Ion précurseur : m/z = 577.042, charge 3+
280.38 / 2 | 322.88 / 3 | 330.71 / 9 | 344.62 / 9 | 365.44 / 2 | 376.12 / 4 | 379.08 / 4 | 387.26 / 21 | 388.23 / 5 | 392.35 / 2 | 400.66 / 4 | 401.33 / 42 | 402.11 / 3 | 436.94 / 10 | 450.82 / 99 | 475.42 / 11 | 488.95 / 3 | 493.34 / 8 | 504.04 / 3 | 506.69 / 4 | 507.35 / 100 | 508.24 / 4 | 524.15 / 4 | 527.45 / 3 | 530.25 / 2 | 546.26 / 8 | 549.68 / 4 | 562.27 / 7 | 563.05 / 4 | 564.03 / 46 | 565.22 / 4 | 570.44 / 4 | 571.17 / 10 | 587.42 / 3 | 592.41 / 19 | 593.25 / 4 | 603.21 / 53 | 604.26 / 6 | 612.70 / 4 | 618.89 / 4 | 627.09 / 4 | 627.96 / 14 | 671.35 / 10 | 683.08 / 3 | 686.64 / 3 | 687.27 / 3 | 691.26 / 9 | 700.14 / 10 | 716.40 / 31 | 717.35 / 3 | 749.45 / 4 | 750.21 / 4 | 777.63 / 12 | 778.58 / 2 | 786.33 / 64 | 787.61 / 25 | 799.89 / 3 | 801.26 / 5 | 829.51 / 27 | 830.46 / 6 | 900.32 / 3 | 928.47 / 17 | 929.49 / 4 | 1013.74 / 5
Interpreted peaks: 475.42 [y5], 546.26 [y6 +A], 603.21 [y7 +G], 716.40 [y8 +I], 829.51 [y9 +L], 928.47 [y10 +V], 587.42 [b1 +(+229.16)-K(+229.16)], 344.62 [b2²⁺ +T], 401.33 [b3²⁺ +L], 450.82 [b4²⁺ +V], 1013.74 [b5 +L], 507.35 [b5²⁺], 564.03 [b6²⁺ +I], 592.41 [b7²⁺ +G], 627.96 [b8²⁺ +A], 700.14 [b10²⁺ +SG], 749.45 [b11²⁺ +V], 671.35 [b9²⁺ or b2-NH3], 571.17 [prec-H2O³⁺], 604.26 [y7 M+1], 717.35 [y8 M+1], 830.46 [y9 M+1], 929.49 [y10 M+1]
Top candidate: (+229.16)-K(+229.16)TLVLIGASGVGR
Chance of being right: 99%
PTMs: a TMT 6/10/11-plex tag on the N-terminus and a TMT 6/10/11-plex tag on K1
Chemical formula: C72[13C]8H143N19[15N]2O20
Share of listed intensity explained: 66%
Backbone bonds with an ion: 10 of 12
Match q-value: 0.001
Order taken from the database: S9-G10, G12-R13

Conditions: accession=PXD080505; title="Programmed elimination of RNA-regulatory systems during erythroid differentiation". Organisms in this study: Homo sapiens and Mus musculus. Sample conditions: material: sorted blood reticulocytes; method: TMT multiplexed, SPS-MS3 with FAIMS; fraction: BPRP fraction 05. Proteins were digested with trypsin. The peptide ions were fragmented by CID. The fragment scans are low resolution (about ±0.5 m/z).